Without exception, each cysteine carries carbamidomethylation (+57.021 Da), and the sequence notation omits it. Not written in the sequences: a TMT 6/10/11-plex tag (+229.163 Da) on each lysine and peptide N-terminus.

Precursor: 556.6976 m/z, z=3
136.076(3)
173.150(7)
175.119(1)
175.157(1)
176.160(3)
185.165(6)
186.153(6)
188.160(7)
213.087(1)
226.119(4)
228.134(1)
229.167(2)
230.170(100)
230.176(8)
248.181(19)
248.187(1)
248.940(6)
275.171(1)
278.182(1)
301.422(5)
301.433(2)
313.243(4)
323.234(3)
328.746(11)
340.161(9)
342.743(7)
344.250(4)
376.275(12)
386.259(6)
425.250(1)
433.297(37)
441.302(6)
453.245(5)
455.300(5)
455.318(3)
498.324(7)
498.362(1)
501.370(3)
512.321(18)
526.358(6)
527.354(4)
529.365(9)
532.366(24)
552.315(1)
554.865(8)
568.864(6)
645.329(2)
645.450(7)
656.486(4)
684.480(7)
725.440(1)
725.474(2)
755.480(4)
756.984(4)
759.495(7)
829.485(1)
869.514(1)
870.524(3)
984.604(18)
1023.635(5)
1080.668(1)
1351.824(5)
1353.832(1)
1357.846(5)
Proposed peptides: {"PKPQNLVGK": "very high, 99%"}
Calculated mass: 1667.0703 Da
Precursor error: +0.4 ppm
From protein: Coiled-coil domain-containing protein 187 (Ccdc187, Q8C5V8)
Location: 361-369
Measured neutral mass: 1667.071 Da
Residues whose order the peaks leave open: P1-K2, P3-Q4
Fragment ions:
136.076(3) "?"
173.150(7) "?"
175.119(1) "?"
175.157(1) "?"
176.160(3) "?"
185.165(6) "?"
186.153(6) "?"
188.160(7) "?"
213.087(1) "?"
226.119(4) "?"
228.134(1) "?"
229.167(2) "?"
230.170(100) "tag ion"
230.176(8) "?"
248.181(19) "?"
248.187(1) "?"
248.940(6) "?"
275.171(1) "?"
278.182(1) "?"
301.422(5) "?"
301.433(2) "?"
313.243(4) "?"
323.234(3) "?"
328.746(11) "?"
340.161(9) "int(PQN)"
342.743(7) "b(2) 2+"
344.250(4) "?"
376.275(12) "y(1)"
386.259(6) "?"
425.250(1) "?"
433.297(37) "y(2)"
441.302(6) "?"
453.245(5) "int(PQNL)"
455.300(5) "b(4) 2+"
455.318(3) "?"
498.324(7) "?"
498.362(1) "?"
501.370(3) "?"
512.321(18) "b(5) 2+"
526.358(6) "?"
527.354(4) "?"
529.365(9) "?"
532.366(24) "y(3)"
552.315(1) "int(PQNLV)"
554.865(8) "?"
568.864(6) "b(6) 2+"
645.329(2) "?"
645.450(7) "y(4)"
656.486(4) "a(2)"
684.480(7) "b(2)"
725.440(1) "?"
725.474(2) "?"
755.480(4) "?"
756.984(4) "?"
759.495(7) "y(5)"
829.485(1) "?"
869.514(1) "?"
870.524(3) "y(6)-NH3"
984.604(18) "y(7)"
1023.635(5) "b(5)"
1080.668(1) "?"
1351.824(5) "?"
1353.832(1) "?"
1357.846(5) "?"

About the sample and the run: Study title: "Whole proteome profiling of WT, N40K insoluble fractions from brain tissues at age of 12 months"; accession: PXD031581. The sample was prepared from Mus musculus. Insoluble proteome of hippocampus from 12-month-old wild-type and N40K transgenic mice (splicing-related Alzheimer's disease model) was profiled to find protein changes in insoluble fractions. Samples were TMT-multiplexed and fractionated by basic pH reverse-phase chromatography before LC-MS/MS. Protease: trypsin. Instrument = Q Exactive HF; fragmentation = HCD.